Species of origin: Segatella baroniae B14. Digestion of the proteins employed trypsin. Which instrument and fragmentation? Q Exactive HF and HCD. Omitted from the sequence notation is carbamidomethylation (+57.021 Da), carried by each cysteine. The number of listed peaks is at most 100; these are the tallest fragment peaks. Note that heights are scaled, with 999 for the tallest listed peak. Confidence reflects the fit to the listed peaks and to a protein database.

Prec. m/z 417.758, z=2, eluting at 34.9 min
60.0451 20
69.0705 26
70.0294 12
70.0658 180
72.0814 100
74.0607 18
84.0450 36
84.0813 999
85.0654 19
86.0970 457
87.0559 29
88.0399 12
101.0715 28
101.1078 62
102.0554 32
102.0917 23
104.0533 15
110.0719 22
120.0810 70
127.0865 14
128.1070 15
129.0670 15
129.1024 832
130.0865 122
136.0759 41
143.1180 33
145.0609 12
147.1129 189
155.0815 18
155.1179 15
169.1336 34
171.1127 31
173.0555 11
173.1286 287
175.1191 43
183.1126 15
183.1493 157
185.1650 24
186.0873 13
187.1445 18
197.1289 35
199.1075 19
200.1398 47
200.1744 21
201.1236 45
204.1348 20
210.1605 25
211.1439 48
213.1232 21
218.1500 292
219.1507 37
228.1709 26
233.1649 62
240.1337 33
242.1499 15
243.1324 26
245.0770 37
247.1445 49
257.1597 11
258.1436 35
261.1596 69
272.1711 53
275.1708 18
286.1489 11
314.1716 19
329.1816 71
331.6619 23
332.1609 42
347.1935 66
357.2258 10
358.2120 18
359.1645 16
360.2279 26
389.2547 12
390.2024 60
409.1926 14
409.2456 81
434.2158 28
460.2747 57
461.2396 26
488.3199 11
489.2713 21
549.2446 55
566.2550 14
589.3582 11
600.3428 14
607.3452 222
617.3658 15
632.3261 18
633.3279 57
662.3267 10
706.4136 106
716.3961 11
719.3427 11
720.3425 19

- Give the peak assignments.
  84.0813	immonium K-NH3
129.1024	y1-H2O
86.0970	immonium L/I
218.1500	y2
607.3452	y5
147.1129	y1
130.0865	y1-NH3
706.4136	y6
72.0814	immonium V
409.2456	prec-NH3++
329.1816	y3-H2O
120.0810	immonium F
347.1935	y3
101.1078	a1
390.2024	internal FLE
460.2747	y4
211.1439	b2-NH3
200.1398	y2-H2O
201.1236	y2-NH3
219.1507	y2 isotope
84.0450	immonium E-H2O
102.0554	immonium E
228.1709	b2
461.2396	internal FLEA
360.2279	internal VFL
210.1605	b2-H2O
489.2713	internal VFLE
200.1744	a2
314.1716	internal LEA
358.2120	b3-NH3
617.3658	b5
600.3428	b5-NH3
488.3199	b4
357.2258	b3-H2O

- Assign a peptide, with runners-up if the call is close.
  KVFLEAK, very strong, 99%

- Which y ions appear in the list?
  y1, y2, y3, y4, y5 and y6.

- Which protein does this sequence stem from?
  YqeY family protein (PBR_2748, D8DZ35), residues 31 to 37.